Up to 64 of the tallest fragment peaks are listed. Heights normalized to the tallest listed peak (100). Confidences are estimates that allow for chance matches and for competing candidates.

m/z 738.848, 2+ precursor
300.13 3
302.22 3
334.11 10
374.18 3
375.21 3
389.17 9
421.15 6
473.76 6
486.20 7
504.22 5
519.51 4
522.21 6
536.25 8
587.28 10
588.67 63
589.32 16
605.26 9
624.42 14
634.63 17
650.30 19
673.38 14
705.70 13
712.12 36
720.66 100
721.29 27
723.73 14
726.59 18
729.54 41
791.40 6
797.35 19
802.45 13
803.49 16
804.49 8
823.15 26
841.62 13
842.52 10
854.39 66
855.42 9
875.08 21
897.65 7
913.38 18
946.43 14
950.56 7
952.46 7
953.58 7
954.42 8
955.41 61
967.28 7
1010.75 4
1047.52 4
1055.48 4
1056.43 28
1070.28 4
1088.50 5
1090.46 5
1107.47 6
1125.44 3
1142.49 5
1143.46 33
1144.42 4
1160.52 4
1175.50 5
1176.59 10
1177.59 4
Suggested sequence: FGESTTGFNFSFK[+8.0142], probability 99%
Modifications: a heavy SILAC label on K13
Elemental formula: C63[13C]6H93N13[15N]2O21
Explained intensity: 38%
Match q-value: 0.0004
From protein: E3 SUMO-protein ligase RanBP2 (RANBP2, P49792)
Position in protein: 2260-2272
Measured neutral mass: 1475.681 Da
Order not shown by the fragments: F1-E3, F12-K13
Annotated peaks:
mz,ion
302.22,y2
334.11,b3
389.17,y3
421.15,b4
504.22,b5-H2O
522.21,b5
536.25,y4
605.26,b6-H2O
650.30,y5
729.54,precursor-H2O++
797.35,y6
854.39,y7
855.42,y7 isotope
913.38,a9
955.41,y8
1056.43,y9
1088.50,b10
1125.44,y10-H2O
1143.46,y10
1144.42,y10 isotope
1175.50,b11

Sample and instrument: Sample source (organism): Homo sapiens. Experimental condition: strain: 293T; material: cell lysate; extract: streptavidin affinity purification. Cleavage enzyme: trypsin. Data were collected on LTQ Orbitrap Velos. Fragment masses are of low resolution, good to about 0.5 m/z.